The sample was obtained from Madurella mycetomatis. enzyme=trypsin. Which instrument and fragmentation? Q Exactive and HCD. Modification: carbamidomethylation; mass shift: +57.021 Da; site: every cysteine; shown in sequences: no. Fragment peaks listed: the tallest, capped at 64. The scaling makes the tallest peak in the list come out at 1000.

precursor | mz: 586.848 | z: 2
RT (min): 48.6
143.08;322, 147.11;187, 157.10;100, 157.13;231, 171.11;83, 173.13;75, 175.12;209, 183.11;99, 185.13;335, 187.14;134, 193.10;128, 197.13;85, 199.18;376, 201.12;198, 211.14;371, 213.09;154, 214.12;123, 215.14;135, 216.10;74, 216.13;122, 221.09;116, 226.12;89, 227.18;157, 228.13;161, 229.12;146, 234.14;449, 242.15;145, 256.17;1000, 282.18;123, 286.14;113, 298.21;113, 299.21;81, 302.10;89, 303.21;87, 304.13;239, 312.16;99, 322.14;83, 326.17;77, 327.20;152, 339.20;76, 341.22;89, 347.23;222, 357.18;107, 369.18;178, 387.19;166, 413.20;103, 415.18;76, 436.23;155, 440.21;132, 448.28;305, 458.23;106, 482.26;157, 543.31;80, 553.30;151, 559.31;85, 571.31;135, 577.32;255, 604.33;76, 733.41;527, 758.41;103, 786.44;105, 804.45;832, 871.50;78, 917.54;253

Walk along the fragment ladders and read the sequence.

Precursor m/z 586.848 at 2+ works out to 1171.681 Da neutral mass.

Reading the y ions from the C-terminus, with water plus a proton (19.018) as the start:
y1 147.11: +128.09 = K
y2 234.14: +87.03 = S
y3 347.23: +113.09 = L/I
y4 448.28: +101.05 = T
y5 577.32: +129.04 = E
y? 733.41: +156.09 = a gap that fits R, or G + V (order open)
y? 804.45: +71.04 = A
y? 917.54: +113.09 = L/I
MH+ - last y ion: 255.15 = an unresolved gap

Stepping through the b ions from the N-terminus, beginning from a proton (1.007):
b2 143.08: +142.07 = tentatively A + A
b3 256.17: +113.09 = L/I

Partial sequence: [gap 142.07]LLA[gap 156.09]ETLSK. I and L are not distinguished.

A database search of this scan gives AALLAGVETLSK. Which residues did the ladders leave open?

- AA: calculated 142.074, observed 142.07
- GV: calculated 156.090, observed 156.09
Whole peptide: calculated 1171.681 Da, measured 1171.681.

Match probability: 99%
Ions assigned:
b(3)	256.17
y(8)	804.45
y(7)	733.41
y(2)	234.14
int LL-CO	199.18
int AL	185.13
b(2)	143.08
y(4)	448.28
y(5)	577.32
y(9)	917.54
int AL-CO	157.13
y(3)	347.23
int LS	201.12
y(1)	147.11
int GVET	387.19
int AGV	228.13
int LL	227.18
int VE	229.12
int LAG	242.15
int TL	215.14
int TL-CO	187.14
y(2)-H2O	216.13
int ALL	298.21
int GVE	286.14
int AGVE	357.18
y(8)-H2O	786.44
int GV	157.10
int LS-H2O	183.11
int LAGV	341.22
y(5)-H2O	559.31
int TL-H2O	197.13
int LS-CO	173.13